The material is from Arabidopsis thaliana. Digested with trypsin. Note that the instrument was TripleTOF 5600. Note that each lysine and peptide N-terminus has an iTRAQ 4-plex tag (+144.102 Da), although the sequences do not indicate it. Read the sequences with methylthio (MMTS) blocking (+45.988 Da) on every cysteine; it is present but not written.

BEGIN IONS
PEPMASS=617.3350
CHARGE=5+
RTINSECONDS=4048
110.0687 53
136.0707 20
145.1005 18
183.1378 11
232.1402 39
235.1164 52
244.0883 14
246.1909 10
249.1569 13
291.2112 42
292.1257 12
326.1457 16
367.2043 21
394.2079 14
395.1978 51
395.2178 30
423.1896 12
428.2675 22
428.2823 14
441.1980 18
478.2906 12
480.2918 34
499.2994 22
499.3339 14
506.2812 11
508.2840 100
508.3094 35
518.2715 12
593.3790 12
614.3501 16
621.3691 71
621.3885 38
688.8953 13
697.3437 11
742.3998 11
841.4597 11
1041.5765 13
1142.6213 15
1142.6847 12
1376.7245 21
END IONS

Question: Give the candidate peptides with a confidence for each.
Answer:
  SYILPLDDQQYLLPHTSLVQDAHK: firm, 99%

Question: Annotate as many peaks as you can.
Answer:
immonium H 110.07
b1 232.14
int(PH) 235.12
y1 291.21
int(QY) 292.13
int(HTS) 326.15
a2 367.20
b2 395.20
y2 428.27
int(PLDD) 441.20
a3 480.29
y3 499.30
b3 508.28
y4 614.35
b4 621.37
y5 742.40
y6 841.46
y8 1041.58
y9 1142.62
y11 1376.72

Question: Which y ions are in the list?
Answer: y1, y2, y3, y4, y5, y6, y8, y9 and y11.

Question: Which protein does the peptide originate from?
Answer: Glycerophosphodiester phosphodiesterase GDPDL3 (GDPDL3, Q9SZ11), residues 267 to 290; it is shared, with other genes numbering 3.

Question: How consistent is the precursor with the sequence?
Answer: Theoretical m/z = 617.3349, thus error = +0.2 ppm.

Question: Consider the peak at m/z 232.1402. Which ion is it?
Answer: Identity of m/z 232.1402: b1 - the first residue (S), charge 1+.